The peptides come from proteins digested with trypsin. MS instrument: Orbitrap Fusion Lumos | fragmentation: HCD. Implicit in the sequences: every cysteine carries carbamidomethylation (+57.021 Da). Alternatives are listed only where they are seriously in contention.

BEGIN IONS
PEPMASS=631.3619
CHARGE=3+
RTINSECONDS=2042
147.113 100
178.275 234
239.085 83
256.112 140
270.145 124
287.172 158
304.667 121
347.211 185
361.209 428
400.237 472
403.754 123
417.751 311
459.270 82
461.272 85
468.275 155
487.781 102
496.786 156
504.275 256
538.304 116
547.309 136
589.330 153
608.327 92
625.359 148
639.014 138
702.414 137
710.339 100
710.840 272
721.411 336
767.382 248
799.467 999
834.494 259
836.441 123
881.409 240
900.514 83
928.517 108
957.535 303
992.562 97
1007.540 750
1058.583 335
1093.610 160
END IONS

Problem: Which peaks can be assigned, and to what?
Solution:
mz,ion
147.113,y1
461.272,y4
589.330,y5
702.414,y6
799.467,y7
400.237,y7++
900.514,y8
957.535,y9
1058.583,y10
608.327,b5
304.667,b5++
721.411,b6
361.209,b6++
834.494,b7
417.751,b7++
468.275,b8++
992.562,b9
496.786,b9++
1093.610,b10
547.309,b10++
459.270,b8-H2O++
487.781,b9-H2O++
538.304,b10-H2O++
625.359,parent-H2O+++

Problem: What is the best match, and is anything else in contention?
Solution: SNHRLLITGTPLQNSLK
Confidence in the match: very high

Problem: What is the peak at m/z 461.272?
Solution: Identity of m/z 461.272: y4 - the last 4 residues (NSLK), charge 1+.

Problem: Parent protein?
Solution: Chromodomain-helicase-DNA-binding protein 1 (CHD1, O14646, Homo sapiens), residues 635 to 651; number of other genes with the same peptide: 3.

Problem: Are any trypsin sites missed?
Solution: The enzyme failed to cut after R4, giving a count of 1.

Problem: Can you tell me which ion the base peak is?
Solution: At m/z 799.467: y7, corresponding to the last 7 residues (PLQNSLK), charge 1+.